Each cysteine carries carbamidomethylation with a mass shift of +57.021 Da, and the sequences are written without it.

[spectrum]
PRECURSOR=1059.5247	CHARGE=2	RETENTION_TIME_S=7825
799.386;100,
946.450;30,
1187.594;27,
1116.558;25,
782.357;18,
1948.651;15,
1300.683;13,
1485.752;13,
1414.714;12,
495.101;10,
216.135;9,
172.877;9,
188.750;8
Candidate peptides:
1) TLMSAEANLAGLFPPNGMQR	0.90
Calculated monoisotopic mass: 2117.0398 Da
Precursor mass error: -2.3 ppm
Share of listed intensity explained: 82%
Bonds covered: 7 of 19
Annotation: 782.357 = y7-NH3 | 799.386 = y7 | 946.450 = y8 | 1116.558 = y10 | 1187.594 = y11 | 1300.683 = y12 | 1414.714 = y13 | 1485.752 = y14

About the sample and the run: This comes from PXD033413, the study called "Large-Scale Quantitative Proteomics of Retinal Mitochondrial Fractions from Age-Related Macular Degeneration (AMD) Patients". The biological material was derived from Homo sapiens. Recorded for this sample: material: retinal pigment epithelium, organelle-enriched fraction; clinical group: early AMD (Minnesota Grading System stage 2). The enzyme used for digestion was trypsin. Spectra were acquired on Orbitrap Fusion Lumos.